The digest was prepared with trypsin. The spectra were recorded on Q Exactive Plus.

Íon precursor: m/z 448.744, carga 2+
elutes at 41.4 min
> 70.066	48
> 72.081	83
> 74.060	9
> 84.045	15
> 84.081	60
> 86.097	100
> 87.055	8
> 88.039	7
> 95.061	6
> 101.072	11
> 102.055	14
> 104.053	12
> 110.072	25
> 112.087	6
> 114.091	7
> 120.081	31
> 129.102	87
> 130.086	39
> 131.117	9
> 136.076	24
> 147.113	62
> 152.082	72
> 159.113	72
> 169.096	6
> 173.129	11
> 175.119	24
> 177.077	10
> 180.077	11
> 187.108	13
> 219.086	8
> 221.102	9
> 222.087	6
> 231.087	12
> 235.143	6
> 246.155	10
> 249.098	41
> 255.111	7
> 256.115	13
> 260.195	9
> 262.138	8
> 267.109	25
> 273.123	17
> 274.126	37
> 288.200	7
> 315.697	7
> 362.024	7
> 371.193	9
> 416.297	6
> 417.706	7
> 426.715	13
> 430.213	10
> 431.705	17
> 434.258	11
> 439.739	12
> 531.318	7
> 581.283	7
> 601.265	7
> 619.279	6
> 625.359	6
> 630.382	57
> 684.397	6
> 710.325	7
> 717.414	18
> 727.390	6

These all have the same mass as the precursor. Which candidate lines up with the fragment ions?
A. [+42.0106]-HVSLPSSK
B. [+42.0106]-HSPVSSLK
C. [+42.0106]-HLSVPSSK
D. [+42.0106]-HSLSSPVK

[+42.0106]-HSPVSSLK, labeled B. Matched b and y ions stand at 4 for A, 8 for B, 3 for C and 6 for D.

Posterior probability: 90%
Fragment matches:
immonium P: 70.066
immonium V: 72.081
immonium K-NH3: 84.081
immonium L/I: 86.097
immonium H: 110.072
y1-H2O: 129.102
y1-NH3: 130.086
y1: 147.113
a1: 152.082
internal VS-CO: 159.113
internal VS-H2O: 169.096
b1: 180.077
internal VS: 187.108
b2-H2O: 249.098
y2: 260.195
b2: 267.109
y6(2+): 315.697
internal SPVS: 371.193
y4: 434.258
precursor-H2O(2+): 439.739
b6-H2O: 619.279
y6: 630.382
y7: 717.414